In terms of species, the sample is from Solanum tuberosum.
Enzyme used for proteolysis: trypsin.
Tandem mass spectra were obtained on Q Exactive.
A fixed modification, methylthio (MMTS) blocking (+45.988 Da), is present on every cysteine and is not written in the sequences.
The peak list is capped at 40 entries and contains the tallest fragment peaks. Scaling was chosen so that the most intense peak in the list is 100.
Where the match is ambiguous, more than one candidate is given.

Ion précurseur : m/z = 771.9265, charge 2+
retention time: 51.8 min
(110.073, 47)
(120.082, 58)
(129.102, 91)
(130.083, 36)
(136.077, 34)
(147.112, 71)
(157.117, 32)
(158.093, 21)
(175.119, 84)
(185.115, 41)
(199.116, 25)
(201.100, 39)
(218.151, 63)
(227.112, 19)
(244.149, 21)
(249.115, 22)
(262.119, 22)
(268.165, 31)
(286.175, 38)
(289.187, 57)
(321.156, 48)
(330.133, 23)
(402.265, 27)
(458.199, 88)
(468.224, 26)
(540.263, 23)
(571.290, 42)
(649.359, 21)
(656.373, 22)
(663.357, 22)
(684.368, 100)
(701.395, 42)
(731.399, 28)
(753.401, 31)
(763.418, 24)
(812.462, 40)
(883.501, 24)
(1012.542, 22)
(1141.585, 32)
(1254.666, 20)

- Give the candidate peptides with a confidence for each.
  RGEDLLKAEELAAK (very strong, 99%)

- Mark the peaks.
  {"y1 +K": 147.112, "y2 +A": 218.151, "y3 +A": 289.187, "y7": 731.399, "b4": 458.199, "b6 +LL": 684.368, "b7 +K": 812.462, "b8 +A": 883.501, "b9 +E": 1012.542, "b10 +E": 1141.585, "b11 +L": 1254.666, "b12 2+ +A": 663.357, "y1-H2O": 129.102, "a6": 656.373, "precursor-NH3 2+": 763.418}

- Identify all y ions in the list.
  y1, y2, y3 and y7.